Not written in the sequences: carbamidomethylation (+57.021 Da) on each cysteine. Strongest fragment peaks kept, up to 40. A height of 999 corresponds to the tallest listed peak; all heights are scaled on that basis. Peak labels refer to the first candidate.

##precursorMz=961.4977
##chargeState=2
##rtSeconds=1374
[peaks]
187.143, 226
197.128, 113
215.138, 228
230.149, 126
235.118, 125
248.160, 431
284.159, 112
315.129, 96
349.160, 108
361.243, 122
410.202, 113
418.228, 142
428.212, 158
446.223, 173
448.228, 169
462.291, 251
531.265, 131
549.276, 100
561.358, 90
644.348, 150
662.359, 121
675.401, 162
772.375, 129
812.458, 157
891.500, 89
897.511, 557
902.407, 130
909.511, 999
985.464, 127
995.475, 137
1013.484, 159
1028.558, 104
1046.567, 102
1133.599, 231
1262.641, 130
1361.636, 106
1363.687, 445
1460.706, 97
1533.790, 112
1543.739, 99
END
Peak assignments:
y2 +TK	248.160
y3 +I	361.243
y4 +T	462.291
y5 +V	561.358
y6 +N	675.401
y7 +H	812.458
y8 +P	909.511
y9 +H	1046.567
y10 +S	1133.599
y11 +E	1262.641
y12 +T	1363.687
y14 +GI	1533.790
b2 +IT	215.138
b5 +SSG	446.223
b10	1013.484
b13 +PHN	1361.636
b14 +V	1460.706
y2-H2O	230.149
y8-H2O	891.500
y9-H2O	1028.558
b2-H2O	197.128
b3-H2O	284.159
b5-H2O	428.212
b10-H2O	995.475
b15-H2O	1543.739
b15-H2O^2	772.375
a2	187.143
a5	418.228
internal HP	235.118
internal PHN	349.160
internal PHNV	448.228
internal PHNVT	549.276
internal PHNVTI	662.359
Putative peptide: ITSSGITESHPHNVTITK (prob. 99%)
Calculated mass: 1920.9905 Da; Precursor mass error: -5.0 ppm; Backbone bonds with an ion: 14 of 17; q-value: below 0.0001; From protein: Inosine-5'-monophosphate dehydrogenase (guaB, A5FHS6); Position in protein: 466-483; Neutral mass: 1920.981 Da

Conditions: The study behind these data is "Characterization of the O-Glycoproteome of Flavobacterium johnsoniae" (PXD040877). Organism(s): Flavobacterium johnsoniae UW101. Sample details: strain: UW101; material: soluble fraction; extract: SDS-PAGE gel bands, trypsin digest. The protein sample was treated with trypsin for digestion. Spectrometer: Orbitrap Fusion Lumos.